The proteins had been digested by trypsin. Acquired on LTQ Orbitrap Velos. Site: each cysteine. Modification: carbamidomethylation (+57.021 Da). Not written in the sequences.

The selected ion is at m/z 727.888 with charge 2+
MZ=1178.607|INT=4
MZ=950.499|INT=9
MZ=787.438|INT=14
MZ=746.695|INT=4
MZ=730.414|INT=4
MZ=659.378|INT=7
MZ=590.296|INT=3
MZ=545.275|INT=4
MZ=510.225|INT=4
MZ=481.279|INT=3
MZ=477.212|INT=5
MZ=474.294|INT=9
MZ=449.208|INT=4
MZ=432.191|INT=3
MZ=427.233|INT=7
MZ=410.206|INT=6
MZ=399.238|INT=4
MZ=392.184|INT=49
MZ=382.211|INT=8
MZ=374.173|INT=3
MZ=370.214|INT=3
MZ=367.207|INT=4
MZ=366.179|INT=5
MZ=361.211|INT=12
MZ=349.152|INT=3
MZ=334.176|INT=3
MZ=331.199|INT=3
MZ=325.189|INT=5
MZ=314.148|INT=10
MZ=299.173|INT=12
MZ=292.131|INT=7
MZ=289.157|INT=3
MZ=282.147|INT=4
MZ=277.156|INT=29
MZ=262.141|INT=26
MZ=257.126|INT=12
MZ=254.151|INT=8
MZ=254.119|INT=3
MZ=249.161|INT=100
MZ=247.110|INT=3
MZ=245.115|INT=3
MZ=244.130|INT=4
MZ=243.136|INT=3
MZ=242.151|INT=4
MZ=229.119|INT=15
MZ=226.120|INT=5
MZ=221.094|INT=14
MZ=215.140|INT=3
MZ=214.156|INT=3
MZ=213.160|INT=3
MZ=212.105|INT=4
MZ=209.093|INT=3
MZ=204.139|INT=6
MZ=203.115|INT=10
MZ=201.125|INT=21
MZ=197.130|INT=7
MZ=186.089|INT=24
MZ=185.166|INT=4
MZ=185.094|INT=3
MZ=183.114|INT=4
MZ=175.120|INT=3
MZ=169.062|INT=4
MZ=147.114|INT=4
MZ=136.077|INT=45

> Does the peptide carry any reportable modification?
No, nothing to report.

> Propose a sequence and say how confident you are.
YLDLYGAGQLVDK (confidence 0.99)

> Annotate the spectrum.
y1 at 147.114; y2 at 262.141; y3 at 361.211; y4 at 474.294; y6 at 659.378; y7 at 730.414; y8 at 787.438; y9 at 950.499; y11 at 1178.607; b2 at 277.156; b3 at 392.184; y2-18 at 244.130; y2-17 at 245.115; b3-18 at 374.173; a2 at 249.161; internal-LV-28 at 185.166; internal-GQ at 186.089; internal-LD-28 at 201.125; internal-LV at 213.160; internal-QL-28 at 214.156; internal-YG at 221.094; internal-LD at 229.119; internal-QL at 242.151; internal-AGQ at 257.126; internal-YGA at 292.131; internal-GQL at 299.173; internal-GAGQ at 314.148; internal-LYG at 334.176; internal-YGAG at 349.152; internal-DLYG at 449.208; Y immonium at 136.077

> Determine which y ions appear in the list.
y1, y2, y3, y4, y6, y7, y8, y9 and y11.